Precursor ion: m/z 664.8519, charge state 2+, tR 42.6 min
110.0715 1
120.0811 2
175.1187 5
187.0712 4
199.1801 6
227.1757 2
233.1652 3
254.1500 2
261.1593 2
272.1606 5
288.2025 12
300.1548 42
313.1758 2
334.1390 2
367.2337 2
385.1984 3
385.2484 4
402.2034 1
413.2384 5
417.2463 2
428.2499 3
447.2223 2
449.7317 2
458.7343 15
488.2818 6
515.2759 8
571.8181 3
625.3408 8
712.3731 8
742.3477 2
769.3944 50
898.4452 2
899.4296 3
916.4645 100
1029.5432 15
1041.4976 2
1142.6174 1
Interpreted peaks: 175.1187 is y1 +R | 288.2025 is y2 +L | 417.2463 is y3 +E | 488.2818 is y4 +A | 625.3408 is y5 +H | 712.3731 is y6 +S | 769.3944 is y7 +G | 385.1984 is y7++ | 916.4645 is y8 +F | 458.7343 is y8++ | 1029.5432 is y9 +I | 515.2759 is y9++ | 571.8181 is y10++ +L | 187.0712 is b2 +AD | 300.1548 is b3 +L | 413.2384 is b4 +I | 1041.4976 is b10 | 898.4452 is y8-H2O | 899.4296 is y8-NH3 | 449.7317 is y8-H2O++ | 272.1606 is a3 | 199.1801 is int LI-CO | 227.1757 is int LI | 233.1652 is int IF-CO | 261.1593 is int IF | 110.0715 is Imm-H | 120.0811 is Imm-F
Top hit: ADLIFGSHAELR
Match confidence: 0.99
Modifications: none
Elemental formula: C59H93N17O18
Theoretical neutral mass: 1327.6884 Da
Explained intensity: 94%
Protein: Catalase-peroxidase (katG, A0A8S8ZXI8)
Position in protein: 659-670
Organism: Sordaria macrospora
Neutral mass: 1327.689 Da
Residues whose order the peaks leave open: A1-D2

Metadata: Material from Sordaria macrospora was analysed. Sample conditions: strain: R19027 (wild type); genotype: wild type; genome: PRJNA391581; material: mycelium; time: 7 days; medium: BMM liquid medium; method: trypsin digestion, pH 8. Cleavage enzyme: trypsin.